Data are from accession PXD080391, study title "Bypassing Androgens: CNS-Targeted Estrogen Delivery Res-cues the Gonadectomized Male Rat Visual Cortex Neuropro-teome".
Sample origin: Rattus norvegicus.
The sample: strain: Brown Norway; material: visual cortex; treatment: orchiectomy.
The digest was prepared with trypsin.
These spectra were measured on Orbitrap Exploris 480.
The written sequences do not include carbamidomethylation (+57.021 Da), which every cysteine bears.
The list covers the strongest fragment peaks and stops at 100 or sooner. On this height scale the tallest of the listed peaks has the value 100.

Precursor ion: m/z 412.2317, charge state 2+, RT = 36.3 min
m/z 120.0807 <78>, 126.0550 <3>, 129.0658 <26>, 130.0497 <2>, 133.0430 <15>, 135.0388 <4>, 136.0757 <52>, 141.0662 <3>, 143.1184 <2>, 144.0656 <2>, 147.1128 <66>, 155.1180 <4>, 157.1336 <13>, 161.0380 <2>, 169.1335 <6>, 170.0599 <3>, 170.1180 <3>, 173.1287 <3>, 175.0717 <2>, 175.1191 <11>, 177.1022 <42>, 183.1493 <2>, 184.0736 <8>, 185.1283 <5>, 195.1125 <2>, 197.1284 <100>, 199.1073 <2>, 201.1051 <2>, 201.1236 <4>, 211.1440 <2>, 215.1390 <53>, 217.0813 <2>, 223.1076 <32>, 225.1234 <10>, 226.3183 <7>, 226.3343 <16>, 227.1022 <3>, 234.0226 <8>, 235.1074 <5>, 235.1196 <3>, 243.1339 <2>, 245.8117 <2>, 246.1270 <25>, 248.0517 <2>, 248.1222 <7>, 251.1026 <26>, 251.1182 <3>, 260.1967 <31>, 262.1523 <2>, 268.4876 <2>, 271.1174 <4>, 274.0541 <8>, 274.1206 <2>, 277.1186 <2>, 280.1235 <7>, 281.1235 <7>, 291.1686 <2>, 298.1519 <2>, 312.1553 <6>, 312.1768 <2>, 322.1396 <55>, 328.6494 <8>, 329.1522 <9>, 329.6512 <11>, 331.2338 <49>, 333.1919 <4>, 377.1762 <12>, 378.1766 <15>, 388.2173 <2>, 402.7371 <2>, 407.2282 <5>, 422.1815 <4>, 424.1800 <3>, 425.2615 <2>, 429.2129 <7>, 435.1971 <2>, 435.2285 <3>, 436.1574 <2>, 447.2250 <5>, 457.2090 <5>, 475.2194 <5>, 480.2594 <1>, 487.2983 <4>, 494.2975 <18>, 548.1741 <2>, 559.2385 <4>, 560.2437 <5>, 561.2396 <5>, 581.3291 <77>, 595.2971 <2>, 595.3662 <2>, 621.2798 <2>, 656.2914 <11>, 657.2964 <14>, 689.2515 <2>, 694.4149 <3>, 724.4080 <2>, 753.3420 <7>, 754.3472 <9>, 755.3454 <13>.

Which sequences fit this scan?
EISYAIK [0.99]

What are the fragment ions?
136.0757 = immonium Y; 147.1128 = y_1; 215.1390 = a_2; 225.1234 = b_2-H2O; 243.1339 = b_2; 260.1967 = y_2; 291.1686 = y_5^2; 312.1553 = b_3-H2O; 322.1396 = internal SYA; 331.2338 = y_3; 475.2194 = b_4-H2O; 494.2975 = y_4; 581.3291 = y_5; 694.4149 = y_6
Further peaks fit a co-eluting peptide: GFCLPPHCSR, 3+, precursor 410.85. Ions: 175.1191 = y_1; 262.1523 = y_2; 422.1815 = y_3; 559.2385 = y_4; 656.2914 = y_5; 753.3420 = y_6